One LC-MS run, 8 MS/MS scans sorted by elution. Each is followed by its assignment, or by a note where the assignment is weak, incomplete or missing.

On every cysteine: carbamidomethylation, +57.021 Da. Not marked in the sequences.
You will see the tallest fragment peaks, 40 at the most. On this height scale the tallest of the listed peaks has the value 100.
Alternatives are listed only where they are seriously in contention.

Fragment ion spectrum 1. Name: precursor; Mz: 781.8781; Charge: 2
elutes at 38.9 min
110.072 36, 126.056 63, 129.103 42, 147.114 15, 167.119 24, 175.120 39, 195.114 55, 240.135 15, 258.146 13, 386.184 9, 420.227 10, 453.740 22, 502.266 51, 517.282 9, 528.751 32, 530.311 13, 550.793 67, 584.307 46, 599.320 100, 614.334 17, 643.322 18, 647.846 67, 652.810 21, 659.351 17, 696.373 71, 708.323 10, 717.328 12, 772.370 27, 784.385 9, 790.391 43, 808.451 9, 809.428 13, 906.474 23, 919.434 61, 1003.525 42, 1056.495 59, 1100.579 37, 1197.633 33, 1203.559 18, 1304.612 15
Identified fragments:
* 175.12 = y(1) +R
* 530.31 = y(5)
* 659.35 = y(6) +E
* 790.39 = y(7) +M
* 919.43 = y(8) +E
* 1056.50 = y(9) +H
* 528.75 = y(9) 2+
* 1203.56 = y(10) +F
* 1304.61 = y(11) +T
* 652.81 = y(11) 2+
* 717.33 = y(12) 2+ +E
* 258.15 = b(2) +KE
* 643.32 = b(5) +TFH
* 772.37 = b(6) +E
* 708.32 = y(12)-H2O 2+
* 240.14 = b(2)-H2O
* 386.18 = internal-TFH
* 110.07 = H immonium
Call: KETFHEMENAAVR with an M+1 precursor (99%)
Mods: none
Calculated mass: 1560.7355 Da
Matched intensity: 36%
Backbone bonds with an ion: 9 of 12
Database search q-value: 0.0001
Species: Candida albicans
Order not shown by the fragments: N9-V12

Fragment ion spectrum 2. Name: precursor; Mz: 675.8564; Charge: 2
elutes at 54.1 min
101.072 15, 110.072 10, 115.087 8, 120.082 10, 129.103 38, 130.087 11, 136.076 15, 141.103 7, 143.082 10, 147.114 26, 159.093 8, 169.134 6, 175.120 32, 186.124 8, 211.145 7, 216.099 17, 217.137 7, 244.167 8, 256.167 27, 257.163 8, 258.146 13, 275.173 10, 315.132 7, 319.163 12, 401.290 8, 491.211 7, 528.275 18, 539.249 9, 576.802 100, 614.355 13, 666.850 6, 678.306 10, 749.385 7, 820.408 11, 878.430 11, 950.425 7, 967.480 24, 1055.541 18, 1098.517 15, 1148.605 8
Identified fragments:
* 147.11 = y(1) +K
* 275.17 = y(2) +Q
* 528.28 = b(4)
* 129.10 = y(1)-H2O
* 130.09 = y(1)-NH3
* 257.16 = y(2)-H2O
* 258.15 = y(2)-NH3
* 666.85 = p-H2O 2+
* 101.07 = Q immonium
* 120.08 = F immonium
Call: REELSSIFNQK (80%)

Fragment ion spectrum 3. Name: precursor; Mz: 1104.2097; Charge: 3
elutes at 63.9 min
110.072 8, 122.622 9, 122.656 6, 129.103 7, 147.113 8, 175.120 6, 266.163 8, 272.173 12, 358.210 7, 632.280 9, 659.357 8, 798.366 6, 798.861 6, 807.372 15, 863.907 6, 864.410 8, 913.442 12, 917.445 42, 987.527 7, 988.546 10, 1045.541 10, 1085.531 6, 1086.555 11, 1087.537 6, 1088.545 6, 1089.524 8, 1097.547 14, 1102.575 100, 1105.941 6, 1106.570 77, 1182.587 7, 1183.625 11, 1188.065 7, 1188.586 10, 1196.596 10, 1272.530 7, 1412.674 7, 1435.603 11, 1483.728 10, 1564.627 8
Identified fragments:
* 147.11 = y(1) +K
* 917.45 = y(9)
* 1045.54 = y(10) +K
* 1182.59 = y(11) +H
* 1412.67 = y(13) +TE
* 1483.73 = y(14) +A
* 807.37 = b(16) 2+
* 863.91 = b(17) 2+ +L
* 913.44 = b(18) 2+ +V
* 1196.60 = b(23) 2+
* 129.10 = y(1)-H2O
* 1089.52 = y(22)-H2O 2+
* 798.37 = b(16)-H2O 2+
* 798.86 = b(16)-NH3 2+
* 1188.07 = b(23)-NH3 2+
* 1097.55 = p-H2O 3+
* 110.07 = H immonium
* 864.41 = b(17) 2+ isotope
Call: QGFQGPVRENDEAGGALVATEHKPTGPTMGEK with an M+2 precursor (90%)
Mods: none
Calculated mass: 3307.5892 Da
Matched intensity: 36%
Backbone bonds with an ion: 8 of 31
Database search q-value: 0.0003
Species: Candida albicans
Order not shown by the fragments: Q1-A16, T20-E21, P24-E31

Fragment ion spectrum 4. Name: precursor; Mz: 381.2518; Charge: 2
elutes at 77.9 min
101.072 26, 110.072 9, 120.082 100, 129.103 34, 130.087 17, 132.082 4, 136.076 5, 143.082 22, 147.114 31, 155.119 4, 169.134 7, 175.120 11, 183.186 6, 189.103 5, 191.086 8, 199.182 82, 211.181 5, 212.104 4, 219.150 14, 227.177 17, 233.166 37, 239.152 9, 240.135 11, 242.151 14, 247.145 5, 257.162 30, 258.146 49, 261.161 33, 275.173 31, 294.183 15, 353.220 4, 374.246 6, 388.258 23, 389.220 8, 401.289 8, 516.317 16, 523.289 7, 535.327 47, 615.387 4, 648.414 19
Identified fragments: no assignments
Call: not identified

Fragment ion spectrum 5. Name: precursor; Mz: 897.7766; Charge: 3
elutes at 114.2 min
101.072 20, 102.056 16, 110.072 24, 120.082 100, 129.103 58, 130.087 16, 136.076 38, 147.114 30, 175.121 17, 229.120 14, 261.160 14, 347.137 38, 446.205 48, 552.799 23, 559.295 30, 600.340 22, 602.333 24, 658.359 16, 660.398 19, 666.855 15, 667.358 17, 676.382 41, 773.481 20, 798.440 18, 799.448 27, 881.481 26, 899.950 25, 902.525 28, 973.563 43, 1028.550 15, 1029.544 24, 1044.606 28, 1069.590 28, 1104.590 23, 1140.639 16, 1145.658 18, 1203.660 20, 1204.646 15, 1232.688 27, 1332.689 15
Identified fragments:
* 147.11 = y(1) +K
* 881.48 = b(7)
* 1028.55 = b(8) +F
* 129.10 = y(1)-H2O
* 130.09 = y(1)-NH3
* 101.07 = Q immonium
* 102.06 = E immonium
* 110.07 = H immonium
* 120.08 = F immonium
* 136.08 = Y immonium
Call: KLESYLFFLDESSTQNSHSTLDK with an M+2 precursor (55%)

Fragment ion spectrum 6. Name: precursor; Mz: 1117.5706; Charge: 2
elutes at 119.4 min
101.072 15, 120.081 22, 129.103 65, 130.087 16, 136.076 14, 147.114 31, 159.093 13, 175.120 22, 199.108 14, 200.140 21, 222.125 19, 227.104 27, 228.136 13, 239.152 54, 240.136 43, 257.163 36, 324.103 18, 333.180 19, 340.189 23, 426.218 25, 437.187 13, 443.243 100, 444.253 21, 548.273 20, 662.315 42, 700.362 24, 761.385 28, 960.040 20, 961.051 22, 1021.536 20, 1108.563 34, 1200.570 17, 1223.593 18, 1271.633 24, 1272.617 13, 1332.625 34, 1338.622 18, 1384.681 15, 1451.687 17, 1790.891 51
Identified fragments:
* 147.11 = y(1) +K
* 333.18 = y(3) +GE
* 548.27 = y(5) +SQ
* 662.32 = y(6) +N
* 761.39 = y(7) +V
* 1021.54 = y(9) +FI
* 1223.59 = y(11) +SD
* 1338.62 = y(12) +D
* 1790.89 = y(16)
* 257.16 = b(2) +QK
* 443.24 = b(3) +W
* 129.10 = y(1)-H2O
* 130.09 = y(1)-NH3
* 239.15 = b(2)-H2O
* 240.14 = b(2)-NH3
* 426.22 = b(3)-NH3
* 101.07 = a(1)
* 1108.56 = p-NH3 2+
* 199.11 = internal-PE-CO
* 227.10 = internal-PE
* 340.19 = internal-PEL
* 120.08 = F immonium
* 159.09 = W immonium
Call: QKWPELLDSDFIVNSQGEK with an M+1 precursor (99%)
Mods: none
Calculated mass: 2232.1063 Da
Matched intensity: 69%
Backbone bonds with an ion: 10 of 18
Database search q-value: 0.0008
Species: Candida albicans
Order not shown by the fragments: Q1-K2, P4-L7, S9-D10, F11-I12, S15-Q16, G17-E18

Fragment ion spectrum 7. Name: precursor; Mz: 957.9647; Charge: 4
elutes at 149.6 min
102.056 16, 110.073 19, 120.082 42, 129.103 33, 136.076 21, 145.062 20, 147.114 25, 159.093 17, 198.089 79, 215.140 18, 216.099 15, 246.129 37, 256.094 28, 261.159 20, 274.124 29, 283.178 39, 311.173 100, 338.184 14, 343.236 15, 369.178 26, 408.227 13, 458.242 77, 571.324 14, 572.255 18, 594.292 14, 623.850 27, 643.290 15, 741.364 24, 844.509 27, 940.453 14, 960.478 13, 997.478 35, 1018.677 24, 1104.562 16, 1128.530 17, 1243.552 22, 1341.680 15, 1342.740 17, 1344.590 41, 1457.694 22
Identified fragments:
* 147.11 = y(1) +K
* 844.51 = y(8)
* 1104.56 = y(19) 2+
* 129.10 = y(1)-H2O
* 145.06 = a(2)
* 102.06 = E immonium
* 120.08 = F immonium
* 136.08 = Y immonium
* 159.09 = W immonium
Call: GDFEKEIESEETNLN[Deamidated]EEDWLIDYGKPSVTSILK (25%); alternatively QDPIYYSNRSACYAALDDHENVIKDTTEAINLK with an M+1 precursor (5%)

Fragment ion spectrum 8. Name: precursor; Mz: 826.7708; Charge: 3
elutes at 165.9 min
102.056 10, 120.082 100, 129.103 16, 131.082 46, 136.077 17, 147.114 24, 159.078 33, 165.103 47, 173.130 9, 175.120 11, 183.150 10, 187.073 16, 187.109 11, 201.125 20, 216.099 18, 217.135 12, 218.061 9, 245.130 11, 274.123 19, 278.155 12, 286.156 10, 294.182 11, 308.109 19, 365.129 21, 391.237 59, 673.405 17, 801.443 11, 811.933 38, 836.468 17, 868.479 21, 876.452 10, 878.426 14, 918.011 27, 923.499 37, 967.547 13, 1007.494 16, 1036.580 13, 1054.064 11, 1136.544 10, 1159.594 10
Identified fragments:
* 175.12 = y(1) +R
* 673.41 = y(7)
* 836.47 = y(8) +Y
* 923.50 = y(9) +S
* 1036.58 = y(10) +L
* 811.93 = y(15) 2+
* 868.48 = y(16) 2+ +L
* 918.01 = y(17) 2+ +V
* 967.55 = y(18) 2+ +V
* 187.11 = b(2) +VS
* 136.08 = Y immonium
Call: VSADGDVVLPPLEQLSYSALLGGR with a sodium ion in place of a proton (+21.982 Da); the site is not settled (40%)

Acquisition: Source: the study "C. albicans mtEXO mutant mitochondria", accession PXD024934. This sample is of Candida albicans origin. Sample conditions: material: isolated mitochondria; extract: FASP trypsin digest. Protease for the digest: trypsin. Acquisition details: instrument LTQ Orbitrap Elite, fragmentation HCD.